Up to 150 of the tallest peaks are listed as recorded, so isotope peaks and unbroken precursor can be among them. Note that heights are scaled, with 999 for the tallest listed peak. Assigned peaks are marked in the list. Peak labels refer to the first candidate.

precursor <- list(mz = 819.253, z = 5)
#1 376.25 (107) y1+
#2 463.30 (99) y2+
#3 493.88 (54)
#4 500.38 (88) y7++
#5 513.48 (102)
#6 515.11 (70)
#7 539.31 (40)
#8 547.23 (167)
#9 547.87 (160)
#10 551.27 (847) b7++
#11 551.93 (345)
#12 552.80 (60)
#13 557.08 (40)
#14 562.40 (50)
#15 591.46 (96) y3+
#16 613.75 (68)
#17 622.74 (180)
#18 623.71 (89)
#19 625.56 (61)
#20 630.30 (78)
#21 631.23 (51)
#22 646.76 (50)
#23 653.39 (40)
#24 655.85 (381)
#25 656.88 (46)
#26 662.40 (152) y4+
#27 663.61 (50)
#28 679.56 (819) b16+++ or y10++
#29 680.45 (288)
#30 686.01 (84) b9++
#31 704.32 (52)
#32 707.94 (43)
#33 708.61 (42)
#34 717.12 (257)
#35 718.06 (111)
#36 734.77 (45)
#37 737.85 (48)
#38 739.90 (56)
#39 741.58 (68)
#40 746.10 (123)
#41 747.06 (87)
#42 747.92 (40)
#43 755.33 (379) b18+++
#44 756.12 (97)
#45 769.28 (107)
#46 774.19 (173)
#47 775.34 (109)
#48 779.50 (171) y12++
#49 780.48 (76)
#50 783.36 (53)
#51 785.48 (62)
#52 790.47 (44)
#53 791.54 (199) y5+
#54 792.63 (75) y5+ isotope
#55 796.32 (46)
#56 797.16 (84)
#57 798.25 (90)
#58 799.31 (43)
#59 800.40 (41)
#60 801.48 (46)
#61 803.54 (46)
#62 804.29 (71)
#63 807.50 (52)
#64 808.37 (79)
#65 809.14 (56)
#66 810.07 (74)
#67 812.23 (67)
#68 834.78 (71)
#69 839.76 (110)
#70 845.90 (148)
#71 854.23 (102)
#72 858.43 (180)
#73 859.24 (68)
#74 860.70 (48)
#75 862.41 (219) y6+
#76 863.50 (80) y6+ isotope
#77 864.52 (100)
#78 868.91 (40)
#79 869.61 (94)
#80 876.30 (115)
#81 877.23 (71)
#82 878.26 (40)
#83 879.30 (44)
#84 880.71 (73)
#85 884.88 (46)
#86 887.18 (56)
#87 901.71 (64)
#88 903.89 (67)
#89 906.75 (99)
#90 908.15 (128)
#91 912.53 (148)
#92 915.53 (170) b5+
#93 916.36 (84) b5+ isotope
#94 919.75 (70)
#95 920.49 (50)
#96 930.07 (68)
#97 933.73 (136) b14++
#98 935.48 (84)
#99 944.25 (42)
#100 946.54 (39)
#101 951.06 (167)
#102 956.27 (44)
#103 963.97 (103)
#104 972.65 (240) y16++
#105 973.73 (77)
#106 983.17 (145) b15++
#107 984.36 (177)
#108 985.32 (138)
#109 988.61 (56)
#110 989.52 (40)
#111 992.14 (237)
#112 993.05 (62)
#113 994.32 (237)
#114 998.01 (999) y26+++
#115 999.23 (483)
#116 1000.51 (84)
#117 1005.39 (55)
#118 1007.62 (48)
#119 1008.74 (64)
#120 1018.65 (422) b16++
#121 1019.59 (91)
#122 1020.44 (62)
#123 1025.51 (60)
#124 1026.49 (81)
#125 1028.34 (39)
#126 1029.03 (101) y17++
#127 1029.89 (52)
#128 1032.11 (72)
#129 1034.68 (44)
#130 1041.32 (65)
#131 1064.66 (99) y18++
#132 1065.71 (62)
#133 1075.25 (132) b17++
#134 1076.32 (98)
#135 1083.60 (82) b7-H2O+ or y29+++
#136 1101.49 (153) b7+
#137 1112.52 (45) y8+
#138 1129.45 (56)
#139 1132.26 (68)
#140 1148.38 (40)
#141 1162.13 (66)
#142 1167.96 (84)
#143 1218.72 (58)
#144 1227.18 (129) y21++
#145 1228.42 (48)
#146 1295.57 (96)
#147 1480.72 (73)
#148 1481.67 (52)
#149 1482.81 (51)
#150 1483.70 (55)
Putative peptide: (+229.16)-GK(+229.16)AEAADLRPGDIIVAINGQSAENMLHAEAQSK(+229.16)
Estimated probability: 99%
Other contenders: nothing close
PTMs: a TMT 6/10/11-plex tag on the N-terminus, a TMT 6/10/11-plex tag on K2 and a TMT 6/10/11-plex tag on K33
Matched intensity: 37%
Backbone bonds with an ion: 18 of 32
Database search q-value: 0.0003
Protein match: PDZ and LIM domain protein 2 (Pdlim2, Q8R1G6)
Protein positions: 36-68
Neutral mass: 4091.229 Da
Order not shown by the fragments: G1-A5, A6-D7, L8-R9, P10-D12, G19-S21, A22-M25

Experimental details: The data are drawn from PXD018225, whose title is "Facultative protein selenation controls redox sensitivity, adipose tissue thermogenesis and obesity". Species of origin: Mus musculus. Digestion protease: trypsin. Fragmentation: CID; instrument: LTQ Orbitrap Velos. Fragments were measured at unit resolution, so match them within 0.5 m/z.